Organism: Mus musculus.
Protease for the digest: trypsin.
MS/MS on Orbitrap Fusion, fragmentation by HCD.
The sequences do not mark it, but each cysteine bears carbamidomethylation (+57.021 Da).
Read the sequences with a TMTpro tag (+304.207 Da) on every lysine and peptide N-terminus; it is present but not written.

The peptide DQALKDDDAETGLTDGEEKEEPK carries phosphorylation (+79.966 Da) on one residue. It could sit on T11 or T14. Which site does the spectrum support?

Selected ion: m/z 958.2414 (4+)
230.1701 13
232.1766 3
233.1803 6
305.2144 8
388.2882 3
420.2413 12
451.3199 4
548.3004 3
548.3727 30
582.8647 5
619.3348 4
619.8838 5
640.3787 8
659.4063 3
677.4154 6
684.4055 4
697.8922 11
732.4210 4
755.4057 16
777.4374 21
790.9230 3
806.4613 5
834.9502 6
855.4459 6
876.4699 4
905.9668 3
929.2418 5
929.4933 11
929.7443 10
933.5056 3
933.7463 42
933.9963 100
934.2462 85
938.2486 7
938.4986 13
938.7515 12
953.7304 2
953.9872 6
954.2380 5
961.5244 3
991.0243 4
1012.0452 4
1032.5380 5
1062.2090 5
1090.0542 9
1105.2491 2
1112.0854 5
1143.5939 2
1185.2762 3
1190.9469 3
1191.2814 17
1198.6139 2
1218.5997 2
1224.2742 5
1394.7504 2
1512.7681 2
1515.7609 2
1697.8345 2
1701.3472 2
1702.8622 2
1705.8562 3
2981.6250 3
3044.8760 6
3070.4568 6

T14 bears the modification, and the peptide is DQALKDDDAETGLT[+79.9663]DGEEKEEPK. The ions b11²⁺ at 905.9668 and b13²⁺ at 991.0243 fit T14 and not T11.

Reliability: 99%
Marked peaks: y1 (451.3199); y2 (548.3727); y3 (677.4154); y4 (806.4613); y5²⁺ (619.8838); y6²⁺ (684.4055); y8²⁺ (777.4374); y9²⁺ (834.9502); y22²⁺ (1705.8562); b1 (420.2413); b2 (548.3004); b3 (619.3348); b4 (732.4210); b5²⁺ (582.8647); b6²⁺ (640.3787); b7²⁺ (697.8922); b8²⁺ (755.4057); b9²⁺ (790.9230); b10²⁺ (855.4459); b11²⁺ (905.9668); b13²⁺ (991.0243); y3-H2O (659.4063); y10-H3PO4²⁺ (876.4699); y12-H3PO4²⁺ (961.5244); y13-H3PO4²⁺ (1012.0452); y15-H3PO4²⁺ (1112.0854); b14-H3PO4²⁺ (1032.5380); b15-H3PO4²⁺ (1090.0542); precursor-H3PO4⁴⁺ (933.7463); precursor-H2O⁴⁺ (953.7304); precursor-NH3⁴⁺ (953.9872); cleaved tag (305.2144); precursor-H3PO4⁴⁺ M+1 (933.9963); precursor-H3PO4⁴⁺ M+2 (934.2462); precursor-NH3⁴⁺ M+1 (954.2380)